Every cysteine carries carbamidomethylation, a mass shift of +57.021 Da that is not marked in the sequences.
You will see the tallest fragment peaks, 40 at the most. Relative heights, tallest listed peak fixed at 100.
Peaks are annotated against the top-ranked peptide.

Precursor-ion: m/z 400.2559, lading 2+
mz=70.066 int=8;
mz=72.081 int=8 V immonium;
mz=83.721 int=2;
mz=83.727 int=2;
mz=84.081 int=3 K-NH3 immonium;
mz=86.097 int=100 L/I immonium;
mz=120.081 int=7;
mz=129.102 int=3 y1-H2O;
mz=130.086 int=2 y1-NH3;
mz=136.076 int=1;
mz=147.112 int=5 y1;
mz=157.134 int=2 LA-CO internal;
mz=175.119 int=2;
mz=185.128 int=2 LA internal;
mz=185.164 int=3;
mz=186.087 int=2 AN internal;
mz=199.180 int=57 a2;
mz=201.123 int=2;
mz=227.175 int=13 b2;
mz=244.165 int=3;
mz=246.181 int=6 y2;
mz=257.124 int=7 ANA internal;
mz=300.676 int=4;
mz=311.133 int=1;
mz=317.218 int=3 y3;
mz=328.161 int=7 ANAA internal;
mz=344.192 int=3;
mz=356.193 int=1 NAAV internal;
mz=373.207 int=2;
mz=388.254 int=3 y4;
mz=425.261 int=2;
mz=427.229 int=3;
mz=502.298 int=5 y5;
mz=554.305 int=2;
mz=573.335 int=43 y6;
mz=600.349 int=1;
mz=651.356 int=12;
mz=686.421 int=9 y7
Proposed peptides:
* LLANAAVK (almost certain, 99%)
Formula: C36H66N10O10
Error: +1.1 ppm
Backbone bonds with an ion: 7 of 7
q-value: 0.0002
Neutral mass: 798.497 Da
Order taken from the database: none

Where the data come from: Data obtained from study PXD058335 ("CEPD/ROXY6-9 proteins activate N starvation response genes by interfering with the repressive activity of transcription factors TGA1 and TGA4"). Organism: Arabidopsis thaliana. Experimental condition: strain: Col-0; material: root; treatment: biotin 150 µM, 1 h; extract: streptavidin pull-down of biotinylated proteins. The peptides come from proteins digested with trypsin. Mass spectrometer: Q Exactive HF. Fragment peaks have been charge-reduced to 1+ wherever their charge could be determined.